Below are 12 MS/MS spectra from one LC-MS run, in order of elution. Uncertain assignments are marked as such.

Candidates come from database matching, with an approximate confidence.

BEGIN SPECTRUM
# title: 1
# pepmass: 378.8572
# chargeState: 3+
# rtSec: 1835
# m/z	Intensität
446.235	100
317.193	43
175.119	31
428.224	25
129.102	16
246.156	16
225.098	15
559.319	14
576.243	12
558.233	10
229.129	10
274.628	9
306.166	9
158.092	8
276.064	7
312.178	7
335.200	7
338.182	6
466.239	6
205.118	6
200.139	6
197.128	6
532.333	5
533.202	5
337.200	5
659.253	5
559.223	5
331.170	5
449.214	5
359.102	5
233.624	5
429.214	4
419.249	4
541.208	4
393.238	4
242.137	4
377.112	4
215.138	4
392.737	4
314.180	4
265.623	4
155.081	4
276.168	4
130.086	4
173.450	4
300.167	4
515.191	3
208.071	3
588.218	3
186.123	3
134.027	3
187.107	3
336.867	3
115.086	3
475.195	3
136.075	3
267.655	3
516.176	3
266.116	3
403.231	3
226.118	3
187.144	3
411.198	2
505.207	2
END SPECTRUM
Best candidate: AKNC[+58.0055]TIEAAR (probable)
Assigned peaks:
ion	m/z
y1+	175.119
y2+	246.156
y3+	317.193
y4+	446.235
y5+	559.319
y7++	411.198
b2+	200.139
b3+	314.180
b4+	475.195
b5+	576.243
y1-NH3+	158.092
y2-NH3+	229.129
y3-NH3+	300.167
y4-H2O+	428.224
b5-H2O+	558.233
b5-NH3+	559.223
TI-CO internal	187.144
TI-H2O internal	197.128
TI internal	215.138
NC[+58.0055] internal	276.064
NC[+58.0055]T-H2O internal	359.102
NC[+58.0055]T internal	377.112
KNC[+58.0055]T internal	505.207

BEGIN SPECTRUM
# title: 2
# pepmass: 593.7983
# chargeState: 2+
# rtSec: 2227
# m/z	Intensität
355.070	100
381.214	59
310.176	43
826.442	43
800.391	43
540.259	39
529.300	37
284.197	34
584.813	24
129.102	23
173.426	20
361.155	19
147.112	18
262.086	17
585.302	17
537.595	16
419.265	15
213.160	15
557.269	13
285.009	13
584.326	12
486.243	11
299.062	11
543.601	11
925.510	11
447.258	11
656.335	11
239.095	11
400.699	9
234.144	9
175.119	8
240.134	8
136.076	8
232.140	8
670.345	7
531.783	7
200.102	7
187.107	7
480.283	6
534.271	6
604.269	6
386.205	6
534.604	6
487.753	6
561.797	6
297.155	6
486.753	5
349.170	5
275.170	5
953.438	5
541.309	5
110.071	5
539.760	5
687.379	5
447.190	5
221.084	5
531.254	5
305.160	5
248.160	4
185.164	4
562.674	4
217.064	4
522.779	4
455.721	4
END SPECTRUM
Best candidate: M(ox)NVGLVAHDSK (secure)
Assigned peaks:
ion	m/z
y1+	147.112
y2+	234.144
y3+	349.170
y5+	557.269
y6+	656.335
y8+	826.442
y9+	925.510
b2+	262.086
b3+	361.155
b5+	531.254
b9+	953.438
y1-H2O+	129.102
b3-CH4SO+	297.155
precursor-CH4SO++	561.797
imm(H)	110.071

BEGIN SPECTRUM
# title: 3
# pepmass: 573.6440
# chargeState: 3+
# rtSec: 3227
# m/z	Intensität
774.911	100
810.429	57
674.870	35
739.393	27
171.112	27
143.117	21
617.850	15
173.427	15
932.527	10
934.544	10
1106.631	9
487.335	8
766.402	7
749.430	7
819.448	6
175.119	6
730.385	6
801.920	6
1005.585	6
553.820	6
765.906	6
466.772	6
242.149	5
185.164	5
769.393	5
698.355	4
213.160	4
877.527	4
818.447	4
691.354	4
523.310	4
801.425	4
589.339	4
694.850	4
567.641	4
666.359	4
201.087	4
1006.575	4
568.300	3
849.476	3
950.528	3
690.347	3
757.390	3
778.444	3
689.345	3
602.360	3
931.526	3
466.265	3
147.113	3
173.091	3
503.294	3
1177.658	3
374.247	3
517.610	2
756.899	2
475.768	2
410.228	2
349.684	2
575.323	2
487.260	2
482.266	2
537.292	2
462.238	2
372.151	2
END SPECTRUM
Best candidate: VAAENGATAGKFDLAKR (secure)
Assigned peaks:
ion	m/z
y1+	175.119
y3+	374.247
y4+	487.335
y5+	602.360
y6+	749.430
y7+	877.527
y8+	934.544
y9+	1005.585
y9++	503.294
y10+	1106.631
y10++	553.820
y11+	1177.658
y11++	589.339
y12++	617.850
y13++	674.870
y14++	739.393
y15++	774.911
y16++	810.429
b2+	171.112
b3+	242.149
y13-NH3++	666.359
y14-H2O++	730.385
y15-H2O++	765.906
y15-NH3++	766.402
y16-H2O++	801.425
y16-NH3++	801.920
a2+	143.117
precursor-H2O+++	567.641
AT internal	173.091
AE internal	201.087
AENG internal	372.151

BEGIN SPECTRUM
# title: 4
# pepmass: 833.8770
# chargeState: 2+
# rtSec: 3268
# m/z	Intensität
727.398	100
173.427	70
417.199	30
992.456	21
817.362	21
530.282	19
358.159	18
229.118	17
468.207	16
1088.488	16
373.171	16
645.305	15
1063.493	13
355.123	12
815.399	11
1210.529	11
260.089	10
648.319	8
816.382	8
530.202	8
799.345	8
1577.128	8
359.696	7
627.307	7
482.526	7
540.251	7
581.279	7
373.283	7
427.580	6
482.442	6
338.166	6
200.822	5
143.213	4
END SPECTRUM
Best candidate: VEEVM(ox)ASEQASDEVK (probable)
Assigned peaks:
ion	m/z
y6+	648.319
y9+	992.456
y10+	1063.493
y11+	1210.529
b2+	229.118
b3+	358.159

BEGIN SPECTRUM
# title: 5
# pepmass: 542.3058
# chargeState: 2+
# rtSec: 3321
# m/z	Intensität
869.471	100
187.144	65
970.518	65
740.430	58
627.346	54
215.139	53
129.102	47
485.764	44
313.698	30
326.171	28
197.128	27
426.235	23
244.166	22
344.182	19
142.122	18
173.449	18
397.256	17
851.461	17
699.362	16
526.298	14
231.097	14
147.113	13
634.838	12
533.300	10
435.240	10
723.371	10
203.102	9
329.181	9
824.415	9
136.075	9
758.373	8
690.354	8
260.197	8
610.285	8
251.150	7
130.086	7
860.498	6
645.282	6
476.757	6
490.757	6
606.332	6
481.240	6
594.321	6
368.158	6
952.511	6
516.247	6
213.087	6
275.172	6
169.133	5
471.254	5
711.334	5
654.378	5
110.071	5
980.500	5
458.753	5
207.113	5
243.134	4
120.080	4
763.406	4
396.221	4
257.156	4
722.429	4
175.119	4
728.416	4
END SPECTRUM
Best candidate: ITELTEHLK (secure)
Assigned peaks:
ion	m/z
y1+	147.113
y2+	260.197
y3+	397.256
y4+	526.298
y5+	627.346
y6+	740.430
y7+	869.471
y7++	435.240
y8+	970.518
y8++	485.764
b2+	215.139
b3+	344.182
b7+	824.415
y1-H2O+	129.102
y1-NH3+	130.086
y7-H2O+	851.461
y7-H2O++	426.235
y8-H2O+	952.511
y8-H2O++	476.757
b2-H2O+	197.128
b3-H2O+	326.171
a2+	187.144
precursor-H2O++	533.300
TE-CO internal	203.102
TE-H2O internal	213.087
TE internal	231.097
EL internal	243.134
HL internal	251.150
TEH internal	368.158
LTEH internal	481.240
imm(H)	110.071

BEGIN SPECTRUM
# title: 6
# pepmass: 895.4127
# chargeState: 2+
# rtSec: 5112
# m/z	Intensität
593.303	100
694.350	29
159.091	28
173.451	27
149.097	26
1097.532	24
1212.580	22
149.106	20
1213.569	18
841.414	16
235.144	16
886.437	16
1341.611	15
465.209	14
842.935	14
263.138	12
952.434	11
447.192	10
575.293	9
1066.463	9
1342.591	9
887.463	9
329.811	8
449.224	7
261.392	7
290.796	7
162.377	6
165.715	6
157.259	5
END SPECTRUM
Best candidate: VYWEDGAQFTPPHDK (secure)
Assigned peaks:
ion	m/z
y5+	593.303
y6+	694.350
y7+	841.414
y10+	1097.532
y11+	1212.580
y12+	1341.611
b2+	263.138
b3+	449.224
y5-H2O+	575.293
y8-NH3+	952.434
a2+	235.144
imm(W)	159.091

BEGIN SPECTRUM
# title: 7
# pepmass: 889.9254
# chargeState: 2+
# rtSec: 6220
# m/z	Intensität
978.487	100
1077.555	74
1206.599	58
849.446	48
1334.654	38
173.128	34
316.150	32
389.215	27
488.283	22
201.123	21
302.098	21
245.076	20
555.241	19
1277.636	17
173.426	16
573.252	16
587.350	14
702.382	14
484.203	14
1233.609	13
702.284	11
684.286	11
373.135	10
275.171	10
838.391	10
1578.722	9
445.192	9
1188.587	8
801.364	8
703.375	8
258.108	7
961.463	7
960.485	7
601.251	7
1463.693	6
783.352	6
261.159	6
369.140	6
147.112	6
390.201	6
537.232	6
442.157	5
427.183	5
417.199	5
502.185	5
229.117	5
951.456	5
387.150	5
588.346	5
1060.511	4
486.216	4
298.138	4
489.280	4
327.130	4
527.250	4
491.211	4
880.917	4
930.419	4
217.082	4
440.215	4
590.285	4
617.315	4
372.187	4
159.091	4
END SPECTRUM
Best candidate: SLDEGAEVEFDVVNGAK (secure)
Assigned peaks:
ion	m/z
y1+	147.112
y3+	275.171
y4+	389.215
y5+	488.283
y6+	587.350
y7+	702.382
y8+	849.446
y9+	978.487
y10+	1077.555
y11+	1206.599
y12+	1277.636
y13+	1334.654
y14+	1463.693
y15+	1578.722
b2+	201.123
b3+	316.150
b4+	445.192
b6+	573.252
b8+	801.364
y4-NH3+	372.187
y9-H2O+	960.485
y9-NH3+	961.463
y11-H2O+	1188.587
b3-H2O+	298.138
b4-H2O+	427.183
b5-H2O+	484.203
b6-H2O+	555.241
b7-H2O+	684.286
b8-H2O+	783.352
a2+	173.128
a4+	417.199
precursor-H2O++	880.917
DE-CO internal	217.082
LD internal	229.117
DE internal	245.076
EGA internal	258.108
DEG internal	302.098
DEGA internal	373.135
EGAE internal	387.150
VEFD internal	491.211

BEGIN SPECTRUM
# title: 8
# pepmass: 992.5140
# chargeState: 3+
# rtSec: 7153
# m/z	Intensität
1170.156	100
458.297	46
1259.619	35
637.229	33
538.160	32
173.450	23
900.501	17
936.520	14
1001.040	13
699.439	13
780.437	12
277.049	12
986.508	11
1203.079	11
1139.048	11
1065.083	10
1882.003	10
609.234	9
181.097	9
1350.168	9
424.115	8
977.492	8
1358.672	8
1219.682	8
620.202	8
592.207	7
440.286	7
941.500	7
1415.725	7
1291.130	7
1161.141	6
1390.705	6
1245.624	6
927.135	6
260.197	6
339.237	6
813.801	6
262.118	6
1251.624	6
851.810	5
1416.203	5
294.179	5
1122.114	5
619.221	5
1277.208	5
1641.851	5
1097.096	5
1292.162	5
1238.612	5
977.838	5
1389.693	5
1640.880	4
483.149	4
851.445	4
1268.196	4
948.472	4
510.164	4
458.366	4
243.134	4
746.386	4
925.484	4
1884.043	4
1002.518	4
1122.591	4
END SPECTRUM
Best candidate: C[+58.0055]DFNVPLKEGVIQNYNRIDGAIPTIK (probable)
Assigned peaks:
ion	m/z
y2+	260.197
y4+	458.297
y7+	699.439
y17++	936.520
y18++	1001.040
y19++	1065.083
y21++	1170.156
y22++	1219.682
y24+++	900.501
b2+	277.049
b3+	424.115
b4+	538.160
b5+	637.229
b19++	1139.048
b21++	1203.079
b22++	1259.619
b24++	1358.672
y4-H2O+	440.286
y21-H2O++	1161.141
y23-NH3++	1268.196
b5-H2O+	619.221
b5-NH3+	620.202
b24-NH3++	1350.168
a4+	510.164
a5+	609.234
precursor-H2O+++	986.508
FN internal	262.118
PLK internal	339.237

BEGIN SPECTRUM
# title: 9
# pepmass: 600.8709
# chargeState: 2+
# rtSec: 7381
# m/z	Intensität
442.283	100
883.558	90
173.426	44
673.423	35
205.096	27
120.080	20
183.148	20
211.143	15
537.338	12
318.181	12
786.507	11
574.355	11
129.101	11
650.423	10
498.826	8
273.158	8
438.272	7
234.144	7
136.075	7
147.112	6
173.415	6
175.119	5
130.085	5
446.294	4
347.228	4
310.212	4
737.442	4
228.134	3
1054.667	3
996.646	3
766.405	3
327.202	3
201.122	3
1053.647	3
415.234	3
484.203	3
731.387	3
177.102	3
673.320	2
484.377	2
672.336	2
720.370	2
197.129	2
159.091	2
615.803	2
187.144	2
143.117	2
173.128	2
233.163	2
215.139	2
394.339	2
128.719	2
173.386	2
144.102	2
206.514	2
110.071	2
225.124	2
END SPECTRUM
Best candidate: FGLPIVQVISK (secure)
Assigned peaks:
ion	m/z
y1+	147.112
y2+	234.144
y3+	347.228
y4+	446.294
y5+	574.355
y6+	673.423
y7+	786.507
y8+	883.558
y8++	442.283
y9+	996.646
y9++	498.826
b2+	205.096
b3+	318.181
b4+	415.234
y1-H2O+	129.101
y1-NH3+	130.085
a2+	177.102
IS-CO internal	173.128
LP-CO internal	183.148
IS internal	201.122
LP internal	211.143
VQ internal	228.134
PIV internal	310.212
VQV internal	327.202
PIVQ internal	438.272
PIVQV internal	537.338
PIVQVI internal	650.423
imm(F)	120.080

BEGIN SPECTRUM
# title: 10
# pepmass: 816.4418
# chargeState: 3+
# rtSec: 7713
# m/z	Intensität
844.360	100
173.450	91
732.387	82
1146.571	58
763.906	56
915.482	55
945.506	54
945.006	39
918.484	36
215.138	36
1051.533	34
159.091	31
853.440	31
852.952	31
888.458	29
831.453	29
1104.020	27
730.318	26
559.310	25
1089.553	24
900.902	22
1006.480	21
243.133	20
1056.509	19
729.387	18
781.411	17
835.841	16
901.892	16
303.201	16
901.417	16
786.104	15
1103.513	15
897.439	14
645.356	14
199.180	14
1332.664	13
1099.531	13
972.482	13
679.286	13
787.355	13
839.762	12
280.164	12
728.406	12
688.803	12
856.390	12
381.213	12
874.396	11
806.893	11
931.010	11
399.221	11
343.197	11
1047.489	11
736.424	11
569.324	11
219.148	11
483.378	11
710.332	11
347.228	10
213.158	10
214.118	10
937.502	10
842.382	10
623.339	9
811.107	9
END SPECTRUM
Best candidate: VRLYRPFC[+58.0055]AQALIDAIPDTVK (uncertain)
Assigned peaks:
ion	m/z
y3+	347.228
y5+	559.310
y5++	280.164
b14++	852.952
b15++	888.458
b16++	945.006
y11-H2O++	569.324
b9-H2O+	1146.571
b16++ 13C	945.506

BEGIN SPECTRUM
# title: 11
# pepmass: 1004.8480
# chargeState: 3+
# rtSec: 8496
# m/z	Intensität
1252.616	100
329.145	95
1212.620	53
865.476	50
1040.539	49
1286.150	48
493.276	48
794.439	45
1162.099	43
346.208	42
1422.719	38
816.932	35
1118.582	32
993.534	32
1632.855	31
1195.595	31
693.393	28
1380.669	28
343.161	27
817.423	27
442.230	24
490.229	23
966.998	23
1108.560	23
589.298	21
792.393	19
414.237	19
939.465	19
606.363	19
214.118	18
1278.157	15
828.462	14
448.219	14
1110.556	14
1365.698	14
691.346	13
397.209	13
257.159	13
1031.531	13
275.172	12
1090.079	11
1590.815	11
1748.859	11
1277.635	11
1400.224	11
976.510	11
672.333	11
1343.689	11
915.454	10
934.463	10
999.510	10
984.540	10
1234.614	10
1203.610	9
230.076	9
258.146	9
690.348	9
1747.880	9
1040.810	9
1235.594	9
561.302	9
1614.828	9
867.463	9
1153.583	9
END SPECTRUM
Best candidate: VNDLFTSGVFGKDPLGLGSDQATSLFAQK (secure)
Assigned peaks:
ion	m/z
y2+	275.172
y3+	346.208
y4+	493.276
y5+	606.363
y6+	693.393
y7+	794.439
y8+	865.476
y9+	993.534
y10+	1108.560
y11+	1195.595
y12+	1252.616
y13+	1365.698
y14+	1422.719
y16+	1632.855
y16++	816.932
y17+	1747.880
y19++	966.998
y20++	1040.539
y21++	1090.079
y22++	1118.582
y23++	1162.099
y24++	1212.620
y25++	1286.150
b2+	214.118
b3+	329.145
b4+	442.230
b5+	589.298
b6+	690.348
b13+	1380.669
b15+	1590.815
y2-H2O+	257.159
y2-NH3+	258.146
y9-NH3+	976.510
y12-H2O+	1234.614
y12-NH3+	1235.594
y20-H2O++	1031.531
y23-NH3++	1153.583
y24-H2O++	1203.610
y25-NH3++	1277.635
b6-H2O+	672.333
b9-H2O+	915.454
a4+	414.237
a5+	561.302
ND internal	230.076
NDL internal	343.161
FGKD internal	448.219
NDLF internal	490.229

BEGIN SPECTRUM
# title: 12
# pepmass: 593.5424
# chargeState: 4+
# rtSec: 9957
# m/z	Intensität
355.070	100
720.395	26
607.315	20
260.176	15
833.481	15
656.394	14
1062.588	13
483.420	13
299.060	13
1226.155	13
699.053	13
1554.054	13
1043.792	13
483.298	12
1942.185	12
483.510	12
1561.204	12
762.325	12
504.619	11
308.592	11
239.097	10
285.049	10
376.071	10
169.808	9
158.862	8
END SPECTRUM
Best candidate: ASFAEDQLADNFQTLIEAIM(ox)K (uncertain)
Assigned peaks:
ion	m/z
y5+	607.315
y6+	720.395
y7+	833.481
y9+	1062.588
y6-CH4SO+	656.394

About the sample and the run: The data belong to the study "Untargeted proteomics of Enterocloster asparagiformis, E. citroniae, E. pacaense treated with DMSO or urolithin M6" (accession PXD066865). Study of urolithin metabolism by gut Enterocloster species. Cultures of E. asparagiformis, E. citroniae and E. pacaense were treated with urolithin M6 or DMSO vehicle, and untargeted proteomics was used to find proteins induced by the urolithin, leading to a 10-hydroxy urolithin dehydroxylase operon (uxd). Experimental condition: material: cell lysate; treatment: vehicle (DMSO); time: 4 h. Protease: trypsin. Spectra from Orbitrap Fusion.